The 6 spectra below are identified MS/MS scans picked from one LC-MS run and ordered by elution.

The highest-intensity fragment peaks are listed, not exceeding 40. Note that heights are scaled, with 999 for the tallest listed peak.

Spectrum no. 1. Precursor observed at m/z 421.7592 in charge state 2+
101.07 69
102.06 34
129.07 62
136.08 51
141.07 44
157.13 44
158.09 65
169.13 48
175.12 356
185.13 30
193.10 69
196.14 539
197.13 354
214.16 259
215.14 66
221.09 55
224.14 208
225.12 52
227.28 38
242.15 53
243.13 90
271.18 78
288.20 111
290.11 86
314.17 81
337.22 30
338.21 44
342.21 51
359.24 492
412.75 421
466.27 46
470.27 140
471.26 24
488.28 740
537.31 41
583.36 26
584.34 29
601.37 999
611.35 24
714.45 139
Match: QLLEALR (confident, 99%)
Calculated monoisotopic mass: 841.5022 Da
Mass error: +2.0 ppm
Bond coverage: 6 of 6
Observed mass: 841.504 Da
Peak assignments: y5 at 601.37; y4 at 488.28; y3 at 359.24; precursor-18^2+ at 412.75; y1 at 175.12; a2 at 214.16; b2-18 at 224.14; y4-18 at 470.27; y6 at 714.45; y2 at 288.20; internal LE at 243.13; internal LEA at 314.17; y2-17 at 271.18; a1 at 101.07; internal LE-28 at 215.14; y1-17 at 158.09; b2 at 242.15; b2-17 at 225.12; y3-17 at 342.21; b4-18 at 466.27; internal AL-28 at 157.13; b3-17 at 338.21; b5-18 at 537.31; E immonium at 102.06; internal AL at 185.13; b3-18 at 337.22; y5-17 at 584.34; y5-18 at 583.36; y4-17 at 471.26

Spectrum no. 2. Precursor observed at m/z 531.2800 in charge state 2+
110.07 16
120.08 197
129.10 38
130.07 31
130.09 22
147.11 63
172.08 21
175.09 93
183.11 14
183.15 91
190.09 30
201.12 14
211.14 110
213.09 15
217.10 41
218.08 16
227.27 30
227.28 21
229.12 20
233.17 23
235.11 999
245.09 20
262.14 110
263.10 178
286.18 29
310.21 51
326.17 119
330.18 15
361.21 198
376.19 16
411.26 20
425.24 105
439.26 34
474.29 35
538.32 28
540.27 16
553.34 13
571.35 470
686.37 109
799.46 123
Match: DFLDPIVDK (confident, 99%)
Calculated monoisotopic mass: 1060.5441 Da
Mass error: +1.3 ppm
Bond coverage: 7 of 8
Observed mass: 1060.545 Da
Peak assignments: a2 at 235.11; y5 at 571.35; y3 at 361.21; F immonium at 120.08; b2 at 263.10; y7 at 799.46; internal LDP at 326.17; internal PI at 211.14; y2 at 262.14; y6 at 686.37; internal DPIV at 425.24; internal PI-28 at 183.15; y1 at 147.11; internal PIV at 310.21; y1-18 at 129.10; y4 at 474.29; internal LDPI at 439.26; y5^2+ at 286.18; y1-17 at 130.09; internal LD at 229.12; b2-18 at 245.09; b3 at 376.19; internal DP at 213.09; internal LD-28 at 201.12; y5-18 at 553.34

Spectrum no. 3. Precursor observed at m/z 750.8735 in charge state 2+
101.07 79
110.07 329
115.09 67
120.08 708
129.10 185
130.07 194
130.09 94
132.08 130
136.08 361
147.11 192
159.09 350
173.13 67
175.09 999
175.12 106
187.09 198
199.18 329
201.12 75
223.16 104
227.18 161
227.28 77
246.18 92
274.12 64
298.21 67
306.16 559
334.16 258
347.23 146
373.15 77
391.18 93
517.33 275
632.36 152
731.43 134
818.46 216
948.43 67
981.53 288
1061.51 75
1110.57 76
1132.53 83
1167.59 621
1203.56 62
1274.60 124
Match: FWGEYSVDGLTVK (confident, 99%)
Calculated monoisotopic mass: 1499.7296 Da
Mass error: +1.9 ppm
Bond coverage: 10 of 12
Observed mass: 1499.732 Da
Peak assignments: F immonium at 120.08; y11 at 1167.59; a2 at 306.16; Y immonium at 136.08; W immonium at 159.09; y9 at 981.53; y5 at 517.33; b2 at 334.16; y8 at 818.46; y1 at 147.11; y1-18 at 129.10; y6 at 632.36; y3 at 347.23; y7 at 731.43; y1-17 at 130.09; b3 at 391.18; y2 at 246.18; internal WGE at 373.15; y10 at 1110.57; internal TV at 201.12; internal TV-28 at 173.13

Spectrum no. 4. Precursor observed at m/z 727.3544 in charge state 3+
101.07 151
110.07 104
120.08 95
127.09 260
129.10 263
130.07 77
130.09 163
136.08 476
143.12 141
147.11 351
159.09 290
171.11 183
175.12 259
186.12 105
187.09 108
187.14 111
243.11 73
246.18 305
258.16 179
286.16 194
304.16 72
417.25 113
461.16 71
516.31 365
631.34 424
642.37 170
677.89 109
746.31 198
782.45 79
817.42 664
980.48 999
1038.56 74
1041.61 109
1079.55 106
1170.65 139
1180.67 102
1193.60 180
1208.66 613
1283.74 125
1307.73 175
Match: VWSNSGDLQNVYWDVLER (confident, 99%)
Calculated monoisotopic mass: 2179.0334 Da
Mass error: +3.6 ppm
Bond coverage: 11 of 17
Observed mass: 2179.041 Da
Peak assignments: y7 at 980.48; y6 at 817.42; Y immonium at 136.08; y5 at 631.34; y4 at 516.31; W immonium at 159.09; y1 at 175.12; b7 at 746.31; b2 at 286.16; y9 at 1193.60; a2 at 258.16; Q immonium at 101.07; y3 at 417.25; y8 at 1079.55; internal QN at 243.11; y2 at 304.16

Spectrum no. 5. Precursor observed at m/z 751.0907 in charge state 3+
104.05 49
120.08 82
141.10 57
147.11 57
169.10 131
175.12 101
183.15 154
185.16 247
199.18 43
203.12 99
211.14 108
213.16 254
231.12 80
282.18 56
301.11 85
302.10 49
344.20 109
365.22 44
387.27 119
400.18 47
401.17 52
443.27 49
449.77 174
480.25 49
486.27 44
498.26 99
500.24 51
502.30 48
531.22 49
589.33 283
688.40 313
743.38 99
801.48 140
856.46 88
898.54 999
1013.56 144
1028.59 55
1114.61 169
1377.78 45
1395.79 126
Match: LVMVANDLPALTDPLVSDVLR (probable, 90%)
Calculated monoisotopic mass: 2250.2294 Da
Mass error: +9.3 ppm
Bond coverage: 14 of 20
Observed mass: 2250.250 Da
Peak assignments: y8 at 898.54; y6 at 688.40; y5 at 589.33; b2 at 213.16; a2 at 185.16; y8^2+ at 449.77; y10 at 1114.61; internal LP-28 at 183.15; y9 at 1013.56; y7 at 801.48; internal PA at 169.10; y13 at 1395.79; y3 at 387.27; b3 at 344.20; internal LP at 211.14; y1 at 175.12; b7 at 743.38; internal PALTD at 498.26; internal VM-28 at 203.12; b8 at 856.46; internal AND at 301.11; internal VM at 231.12; internal PA-28 at 141.10; internal LPA at 282.18; b4 at 443.27; M immonium at 104.05; y4 at 502.30; internal VAND at 400.18; y13-18 at 1377.78

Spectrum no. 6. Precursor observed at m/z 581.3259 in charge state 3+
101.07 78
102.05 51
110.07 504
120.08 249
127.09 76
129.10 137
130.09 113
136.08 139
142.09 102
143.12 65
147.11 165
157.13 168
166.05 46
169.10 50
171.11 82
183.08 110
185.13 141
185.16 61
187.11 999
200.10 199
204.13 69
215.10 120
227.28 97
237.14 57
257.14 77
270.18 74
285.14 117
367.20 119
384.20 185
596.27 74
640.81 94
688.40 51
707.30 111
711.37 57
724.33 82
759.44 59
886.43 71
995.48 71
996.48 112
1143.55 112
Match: VAVVLGESEVANGTAVVK (probable, 90%)
Calculated monoisotopic mass: 1740.9622 Da
Mass error: -3.6 ppm
Bond coverage: 5 of 17
Observed mass: 1740.956 Da
Peak assignments: y1 at 147.11; y1-18 at 129.10; y1-17 at 130.09; b2 at 171.11; b3 at 270.18; a2 at 143.12; y8 at 759.44; E immonium at 102.05; y7 at 688.40
Probably mixed in: DVFVHFSAIQNDGYK, charge 3, m/z 580.62; its peaks: b2 at 215.10; y3 at 367.20; y5 at 596.27; y6 at 724.33; y9 at 995.48

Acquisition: Proteins were proteolysed with trypsin. For these spectra the fragmentation method was HCD.